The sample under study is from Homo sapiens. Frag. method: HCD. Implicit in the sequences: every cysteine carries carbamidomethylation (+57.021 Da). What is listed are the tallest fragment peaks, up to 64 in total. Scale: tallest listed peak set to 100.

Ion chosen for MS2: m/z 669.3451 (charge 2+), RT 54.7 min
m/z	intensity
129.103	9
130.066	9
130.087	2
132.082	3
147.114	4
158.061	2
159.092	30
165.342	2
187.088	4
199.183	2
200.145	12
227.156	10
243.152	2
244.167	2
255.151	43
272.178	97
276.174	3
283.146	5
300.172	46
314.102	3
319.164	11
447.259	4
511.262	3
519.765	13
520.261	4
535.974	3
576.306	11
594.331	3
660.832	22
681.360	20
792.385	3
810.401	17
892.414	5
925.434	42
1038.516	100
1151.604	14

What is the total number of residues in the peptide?
Length: 11 residues.

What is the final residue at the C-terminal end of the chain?
K, that is, lysine.

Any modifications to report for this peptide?
No, none to report.

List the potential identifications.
{"WLLDESFKGDK": "high"}

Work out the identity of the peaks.
| m/z | ion |
|---|---|
| 129.103 | y1-H2O+ |
| 130.087 | y1-NH3+ |
| 147.114 | y1+ |
| 159.092 | immonium W |
| 272.178 | a2+ |
| 276.174 | int FK |
| 300.172 | b2+ |
| 319.164 | y3+ |
| 447.259 | y4+ |
| 519.765 | y9++ |
| 576.306 | y10++ |
| 594.331 | y5+ |
| 660.832 | precursor-NH3++ |
| 681.360 | y6+ |
| 810.401 | y7+ |
| 925.434 | y8+ |
| 1038.516 | y9+ |
| 1151.604 | y10+ |

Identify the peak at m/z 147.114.
The peak at m/z 147.114 is assigned to y1+, which represents the last residue (K), charge 1+.

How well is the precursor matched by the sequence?
That is an error of +7.0 ppm, since the calculated m/z is 669.3404.

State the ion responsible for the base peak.
mz=1038.516; ion=y9+; description=the last 9 residues (LDESFKGDK), charge 1+